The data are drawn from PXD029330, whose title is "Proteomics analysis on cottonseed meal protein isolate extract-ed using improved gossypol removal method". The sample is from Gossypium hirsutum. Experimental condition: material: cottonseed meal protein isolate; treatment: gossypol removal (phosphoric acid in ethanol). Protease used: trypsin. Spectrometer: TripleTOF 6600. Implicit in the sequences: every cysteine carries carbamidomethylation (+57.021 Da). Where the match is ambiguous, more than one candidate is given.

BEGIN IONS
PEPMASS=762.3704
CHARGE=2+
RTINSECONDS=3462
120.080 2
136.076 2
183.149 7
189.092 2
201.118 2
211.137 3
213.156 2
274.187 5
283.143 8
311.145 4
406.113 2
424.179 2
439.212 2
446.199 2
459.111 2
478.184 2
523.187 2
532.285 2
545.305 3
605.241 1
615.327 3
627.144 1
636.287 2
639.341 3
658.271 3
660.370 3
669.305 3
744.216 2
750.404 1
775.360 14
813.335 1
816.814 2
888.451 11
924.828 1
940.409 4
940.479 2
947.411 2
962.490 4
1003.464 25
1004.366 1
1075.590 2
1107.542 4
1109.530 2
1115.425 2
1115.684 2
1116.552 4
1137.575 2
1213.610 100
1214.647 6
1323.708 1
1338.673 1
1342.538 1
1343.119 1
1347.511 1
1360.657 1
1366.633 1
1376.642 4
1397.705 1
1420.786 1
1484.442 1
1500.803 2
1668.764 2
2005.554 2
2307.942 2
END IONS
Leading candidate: FYPIDIDDGVDVR
Estimated probability: 0.99
Modified residues: none
Chemical formula: C69H102N16O23
Intensity explained: 62%
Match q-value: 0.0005
Precursor neutral mass: 1522.726 Da
Assignments:
| m/z | ion |
|---|---|
| 274.187 | y2 |
| 545.305 | y5 |
| 775.360 | y7 |
| 888.451 | y8 |
| 1003.464 | y9 |
| 1116.552 | y10 |
| 1213.610 | y11 |
| 311.145 | b2 |
| 283.143 | a2 |
| 669.305 | PIDIDD internal |
| 120.080 | immonium F |
| 136.076 | immonium Y |